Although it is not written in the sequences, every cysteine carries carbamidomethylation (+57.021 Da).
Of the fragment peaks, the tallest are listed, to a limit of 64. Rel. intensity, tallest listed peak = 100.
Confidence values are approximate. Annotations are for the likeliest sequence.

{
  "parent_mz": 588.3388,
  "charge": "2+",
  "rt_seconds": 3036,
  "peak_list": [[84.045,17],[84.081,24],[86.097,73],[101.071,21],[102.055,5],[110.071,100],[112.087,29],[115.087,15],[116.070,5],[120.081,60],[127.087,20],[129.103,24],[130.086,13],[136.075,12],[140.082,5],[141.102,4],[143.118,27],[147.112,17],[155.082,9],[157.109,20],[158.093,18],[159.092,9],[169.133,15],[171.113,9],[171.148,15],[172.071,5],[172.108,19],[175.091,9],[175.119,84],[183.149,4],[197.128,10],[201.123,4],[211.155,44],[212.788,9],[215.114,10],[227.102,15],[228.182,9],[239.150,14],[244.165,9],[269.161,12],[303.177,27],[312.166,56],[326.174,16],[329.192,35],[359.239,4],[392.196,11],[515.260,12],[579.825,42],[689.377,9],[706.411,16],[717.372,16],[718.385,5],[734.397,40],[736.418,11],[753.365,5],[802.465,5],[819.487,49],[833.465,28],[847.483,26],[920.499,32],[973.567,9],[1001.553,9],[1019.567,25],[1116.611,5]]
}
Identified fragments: y1 +R (175.119), y3 +PG (329.192), y6 +FFI (736.418), y7 +P (833.465), y8 +S (920.499), y9 +V (1019.567), b6 (734.397), b7 +I (847.483), b9 +PG (1001.553), y1-H2O (157.109), y1-NH3 (158.093), y2-NH3 (215.114), y3-NH3 (312.166), b2-NH3 (239.150), b6-NH3 (717.372), a2 (228.182), a7 (819.487), a9 (973.567), prec-NH3++ (579.825), int. PG-CO (127.087), int. PG (155.082), int. PFF (392.196), imm L/I (86.097), imm R-NH3 (112.087), imm F (120.081)
Sequence: RVSPFFIPGR [99%]
Elemental formula: C56H86N16O12 | Theoretical neutral mass: 1174.6611 Da | Backbone bonds with an ion: 7 of 9 | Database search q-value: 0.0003 | Measured neutral mass: 1174.663 Da

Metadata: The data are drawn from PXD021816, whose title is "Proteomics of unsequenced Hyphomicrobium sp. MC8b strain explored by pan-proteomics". Sample origin: Hyphomicrobium sp. MC8b. The digest was prepared with trypsin. The mass spectrometer was Q Exactive HF.